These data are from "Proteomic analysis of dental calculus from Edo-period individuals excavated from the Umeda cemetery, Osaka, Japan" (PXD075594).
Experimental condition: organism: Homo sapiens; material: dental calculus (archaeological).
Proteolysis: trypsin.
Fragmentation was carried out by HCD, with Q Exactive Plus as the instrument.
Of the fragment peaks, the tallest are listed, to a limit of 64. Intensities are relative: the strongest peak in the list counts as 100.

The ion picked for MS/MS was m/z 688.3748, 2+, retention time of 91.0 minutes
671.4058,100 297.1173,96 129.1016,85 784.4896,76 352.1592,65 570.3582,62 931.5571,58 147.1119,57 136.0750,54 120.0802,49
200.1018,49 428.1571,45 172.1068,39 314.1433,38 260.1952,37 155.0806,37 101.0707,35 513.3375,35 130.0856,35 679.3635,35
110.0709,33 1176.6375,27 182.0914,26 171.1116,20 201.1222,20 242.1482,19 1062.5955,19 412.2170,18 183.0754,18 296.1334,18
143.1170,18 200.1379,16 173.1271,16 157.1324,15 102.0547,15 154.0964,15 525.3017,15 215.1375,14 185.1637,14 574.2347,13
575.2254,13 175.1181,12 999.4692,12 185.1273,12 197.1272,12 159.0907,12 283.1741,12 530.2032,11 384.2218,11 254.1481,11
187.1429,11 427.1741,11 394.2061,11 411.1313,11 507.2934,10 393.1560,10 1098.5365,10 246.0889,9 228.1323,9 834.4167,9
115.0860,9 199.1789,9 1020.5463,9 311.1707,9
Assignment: QANMFITGPGVIK [high, 99%]
PTMs: none
Precursor error: +1.5 ppm
Precursor neutral mass: 1374.735 Da
Order not shown by the fragments: Q1-A2, P9-V11
Fragment matches:
- 101.07: a1
- 120.08: imm(F)
- 129.10: y1-H2O
- 130.09: y1-NH3
- 147.11: y1
- 155.08: GP internal
- 172.11: a2
- 182.09: b2-H2O
- 183.08: b2-NH3
- 187.14: IT-CO internal
- 197.13: IT-H2O internal
- 200.10: b2
- 215.14: IT internal
- 246.09: NM internal
- 254.15: PGV internal
- 260.20: y2
- 296.13: b3-H2O
- 297.12: b3-NH3
- 311.17: GPGV internal
- 314.14: b3
- 393.16: NMF internal
- 427.17: b4-H2O
- 428.16: b4-NH3
- 513.34: y5
- 570.36: y6
- 575.23: b5-NH3
- 671.41: y7
- 679.36: precursor-H2O(2+)
- 784.49: y8
- 931.56: y9
- 999.47: b10-H2O
- 1062.60: y10
- 1098.54: b11-H2O
- 1176.64: y11